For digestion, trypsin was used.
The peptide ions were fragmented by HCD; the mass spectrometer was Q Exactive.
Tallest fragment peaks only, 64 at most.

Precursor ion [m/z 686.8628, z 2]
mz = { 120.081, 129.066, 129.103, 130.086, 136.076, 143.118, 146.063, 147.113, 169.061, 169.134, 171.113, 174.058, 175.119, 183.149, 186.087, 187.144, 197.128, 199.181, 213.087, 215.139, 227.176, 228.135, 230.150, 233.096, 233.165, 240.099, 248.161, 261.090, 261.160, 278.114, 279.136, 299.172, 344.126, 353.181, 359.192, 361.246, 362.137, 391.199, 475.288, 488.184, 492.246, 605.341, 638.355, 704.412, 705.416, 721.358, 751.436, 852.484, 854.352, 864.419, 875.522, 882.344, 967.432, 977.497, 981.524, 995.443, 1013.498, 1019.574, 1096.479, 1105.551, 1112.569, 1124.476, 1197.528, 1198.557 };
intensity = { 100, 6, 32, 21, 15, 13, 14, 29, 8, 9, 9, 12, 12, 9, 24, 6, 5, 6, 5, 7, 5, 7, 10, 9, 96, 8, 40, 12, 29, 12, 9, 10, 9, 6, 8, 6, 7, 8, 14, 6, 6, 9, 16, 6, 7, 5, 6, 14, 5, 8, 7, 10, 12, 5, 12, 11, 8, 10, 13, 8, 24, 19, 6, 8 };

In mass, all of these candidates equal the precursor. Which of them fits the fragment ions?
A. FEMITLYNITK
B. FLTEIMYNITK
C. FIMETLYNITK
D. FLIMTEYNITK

The peptide is FIMETLYNITK (C).

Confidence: 99%
Explained peaks: 120.08 is imm(F); 233.17 is a2; 248.16 is y2; 129.10 is y1-H2O; 147.11 is y1; 261.16 is b2; 1112.57 is y9; 130.09 is y1-NH3; 638.36 is y5; 136.08 is imm(Y); 852.48 is y7; 475.29 is y4; 261.09 is internal ME; 981.52 is y8; 278.11 is internal YN; 230.15 is y2-H2O; 344.13 is internal MET-H2O; 233.10 is internal ME-CO; 391.20 is internal LYN; 362.14 is internal MET; 215.14 is internal TL; 228.14 is internal NI; 751.44 is y6; 492.25 is internal TLYN; 187.14 is internal TL-CO; 361.25 is y3; 197.13 is internal TL-H2O